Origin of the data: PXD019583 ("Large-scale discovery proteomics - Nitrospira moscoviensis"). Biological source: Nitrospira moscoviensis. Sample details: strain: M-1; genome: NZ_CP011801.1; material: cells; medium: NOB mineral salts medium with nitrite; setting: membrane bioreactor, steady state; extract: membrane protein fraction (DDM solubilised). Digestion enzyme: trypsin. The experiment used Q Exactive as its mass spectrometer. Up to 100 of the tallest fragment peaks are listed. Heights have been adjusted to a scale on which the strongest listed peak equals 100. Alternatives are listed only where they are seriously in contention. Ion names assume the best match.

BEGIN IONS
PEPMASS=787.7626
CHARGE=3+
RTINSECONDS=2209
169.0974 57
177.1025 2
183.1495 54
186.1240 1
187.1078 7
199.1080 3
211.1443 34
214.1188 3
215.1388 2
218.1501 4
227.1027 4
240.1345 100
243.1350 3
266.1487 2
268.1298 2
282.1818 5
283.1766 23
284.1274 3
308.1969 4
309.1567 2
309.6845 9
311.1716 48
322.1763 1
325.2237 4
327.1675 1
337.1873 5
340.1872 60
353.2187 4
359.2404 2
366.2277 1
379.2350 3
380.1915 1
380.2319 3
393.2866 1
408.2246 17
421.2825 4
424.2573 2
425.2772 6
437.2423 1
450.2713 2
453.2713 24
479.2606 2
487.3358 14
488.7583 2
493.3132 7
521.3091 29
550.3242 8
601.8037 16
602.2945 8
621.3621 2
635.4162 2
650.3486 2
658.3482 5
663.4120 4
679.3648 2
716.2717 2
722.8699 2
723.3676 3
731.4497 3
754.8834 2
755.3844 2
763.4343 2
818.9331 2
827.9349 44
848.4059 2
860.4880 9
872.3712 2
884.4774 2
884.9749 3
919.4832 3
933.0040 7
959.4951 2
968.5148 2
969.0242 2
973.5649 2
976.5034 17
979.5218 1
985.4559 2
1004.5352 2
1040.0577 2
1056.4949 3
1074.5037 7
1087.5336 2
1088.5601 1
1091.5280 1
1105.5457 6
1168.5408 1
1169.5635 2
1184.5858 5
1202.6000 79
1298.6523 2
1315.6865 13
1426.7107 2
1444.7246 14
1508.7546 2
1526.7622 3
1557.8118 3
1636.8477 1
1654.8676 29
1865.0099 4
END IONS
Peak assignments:
218.1501 → y2 +AK
487.3358 → y4 +RI
919.4832 → y7 +MWD
976.5034 → y8 +G
488.7583 → y8^2
1105.5457 → y9 +E
1202.6000 → y10 +P
601.8037 → y10^2
1315.6865 → y11 +L
658.3482 → y11^2
1444.7246 → y12 +E
722.8699 → y12^2
1557.8118 → y13 +I
1654.8676 → y14 +P
827.9349 → y14^2
884.4774 → y15^2 +I
1865.0099 → y16 +P
933.0040 → y16^2
968.5148 → y17^2 +A
187.1078 → b2 +SV
1087.5336 → y9-H2O
1184.5858 → y10-H2O
1298.6523 → y11-NH3
1426.7107 → y12-H2O
1636.8477 → y14-H2O
818.9331 → y14-H2O^2
169.0974 → b2-H2O
266.1487 → b3-H2O
337.1873 → b4-H2O
408.2246 → b5-H2O
479.2606 → b6-H2O
183.1495 → PI-CO internal
199.1080 → PE-CO internal
211.1443 → PI internal
214.1188 → AAA internal
215.1388 → IE-CO internal
227.1027 → PE internal
240.1345 → PAA internal
243.1350 → IE internal
282.1818 → API internal
308.1969 → PIP internal
311.1716 → PAAA internal
322.1763 → PIE-H2O internal
340.1872 → PIE internal
353.2187 → AAPI internal
379.2350 → APIP internal
421.2825 → PIPI internal
453.2713 → IPIE internal
521.3091 → PAAAPI internal
550.3242 → PIPIE internal
663.4120 → PIPIEL internal
679.3648 → PIELPE internal
716.2717 → PEGMWD internal
723.3676 → y12^2 iso1
884.9749 → y15^2 iso1
969.0242 → y17^2 iso1
Candidates, best first:
1. SVPAAAPIPIELPEGMWDRIAK, 99%
Modified residues: none
Molecular formula: C108H173N27O30S
Monoisotopic mass: 2360.2562 Da
Error: +4.1 ppm
Explained intensity: 85%
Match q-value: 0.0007
Protein's organism: Nitrospira moscoviensis
Observed mass: 2360.266 Da
Residues whose order the peaks leave open: S1-V2, P3-A5, M16-D18, R19-I20, A21-K22